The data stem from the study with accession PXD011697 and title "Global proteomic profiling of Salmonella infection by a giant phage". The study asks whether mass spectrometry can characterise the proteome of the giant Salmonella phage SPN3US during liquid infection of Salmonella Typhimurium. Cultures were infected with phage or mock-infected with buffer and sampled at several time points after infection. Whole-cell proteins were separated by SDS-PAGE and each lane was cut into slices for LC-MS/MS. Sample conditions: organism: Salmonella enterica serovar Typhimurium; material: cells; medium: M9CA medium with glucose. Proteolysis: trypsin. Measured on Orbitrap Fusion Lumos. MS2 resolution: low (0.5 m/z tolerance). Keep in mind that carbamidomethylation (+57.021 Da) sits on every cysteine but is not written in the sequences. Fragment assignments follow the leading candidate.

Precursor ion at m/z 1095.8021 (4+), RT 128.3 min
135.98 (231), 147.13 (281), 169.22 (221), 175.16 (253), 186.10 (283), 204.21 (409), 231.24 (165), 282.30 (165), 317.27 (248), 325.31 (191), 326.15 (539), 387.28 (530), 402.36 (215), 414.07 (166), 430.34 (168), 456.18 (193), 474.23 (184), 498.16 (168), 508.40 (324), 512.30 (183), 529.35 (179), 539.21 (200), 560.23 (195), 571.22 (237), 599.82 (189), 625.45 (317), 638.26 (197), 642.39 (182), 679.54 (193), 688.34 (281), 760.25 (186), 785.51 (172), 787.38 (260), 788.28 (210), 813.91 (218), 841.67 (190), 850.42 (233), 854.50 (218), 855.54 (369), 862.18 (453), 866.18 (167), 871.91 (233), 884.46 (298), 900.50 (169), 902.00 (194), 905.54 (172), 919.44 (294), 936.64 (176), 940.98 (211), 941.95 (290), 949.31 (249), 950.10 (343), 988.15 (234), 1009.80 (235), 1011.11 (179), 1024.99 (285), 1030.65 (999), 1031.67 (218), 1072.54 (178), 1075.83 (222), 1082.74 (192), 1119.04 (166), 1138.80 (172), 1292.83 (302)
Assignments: 147.13 y1 +K, 204.21 y2 +G, 317.27 y3 +L, 430.34 y4 +L, 529.35 y5 +V, 854.50 y8 +PLD, 1082.74 y10 +DL, 1292.83 y12 +PI, 688.34 b6, 787.38 b7 +V, 900.50 b8 +I, 1072.54 b10 +GD, 884.46 b16++, 940.98 b17++ +L, 862.18 b23+++, 135.98 imm Y
Ranked matches: {"ERAPYAVIGDATEEQHLSLHDNHFDNQPIDLPLDVLLGK": "fairly high"}
Modified residues: none | Elemental formula: C194H299N53O63 | Monoisotopic mass: 4379.1822 Da | Precursor error: -0.7 ppm | Measured neutral mass: 4379.179 Da | Residues the ladder does not order: E1-A6, G9-D10, A11-H16, S18-H23, F24-Q27, P28-I29, D30-L31, P32-D34